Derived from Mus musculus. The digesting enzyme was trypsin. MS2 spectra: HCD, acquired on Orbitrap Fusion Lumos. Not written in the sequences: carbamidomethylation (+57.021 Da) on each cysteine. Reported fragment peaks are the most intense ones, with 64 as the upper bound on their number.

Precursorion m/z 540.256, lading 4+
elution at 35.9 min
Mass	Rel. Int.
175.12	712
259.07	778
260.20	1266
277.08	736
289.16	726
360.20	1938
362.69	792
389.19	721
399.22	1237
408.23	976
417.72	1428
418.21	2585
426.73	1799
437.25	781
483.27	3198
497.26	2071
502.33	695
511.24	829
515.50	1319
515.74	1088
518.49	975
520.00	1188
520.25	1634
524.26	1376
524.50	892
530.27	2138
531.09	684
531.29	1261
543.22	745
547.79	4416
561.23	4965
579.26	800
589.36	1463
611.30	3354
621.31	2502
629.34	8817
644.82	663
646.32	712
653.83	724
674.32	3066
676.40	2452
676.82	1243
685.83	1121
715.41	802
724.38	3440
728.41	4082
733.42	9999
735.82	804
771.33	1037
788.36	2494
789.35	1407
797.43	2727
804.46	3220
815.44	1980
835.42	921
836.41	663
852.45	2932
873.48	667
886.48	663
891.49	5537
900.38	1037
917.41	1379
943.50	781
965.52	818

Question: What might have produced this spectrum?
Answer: KMEGDLNEM(ox)EIQLNHANR
Conf.: very high, 99%
Other candidates: none in contention

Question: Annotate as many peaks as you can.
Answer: y1 = 175.12; internal EM(ox)-H2O = 259.07; internal EM(ox) = 277.08; y2 = 289.16; y3 = 360.20; y6++ = 362.69; b3 = 389.19; y7-NH3++ = 418.21; y7++ = 426.73; y8++ = 483.27; y4 = 497.26; prec-CH4SO++++ = 524.26; prec-CH4SO++++ M+1 = 524.50; b5-H2O = 543.22; y9++ = 547.79; b5 = 561.23; y5 = 611.30; y10++ = 621.31; a6 = 646.32; y11-CH4SO++ = 653.83; b6 = 674.32; y11-H2O++ = 676.82; y11++ = 685.83; y6 = 724.38; b7-NH3 = 771.33; b7 = 788.36; y7-NH3 = 835.42; y7 = 852.45; b8-NH3 = 900.38; b8 = 917.41; y8 = 965.52

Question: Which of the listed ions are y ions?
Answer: y1, y2, y3, y4, y5, y6, y7, y8, y9, y10 and y11.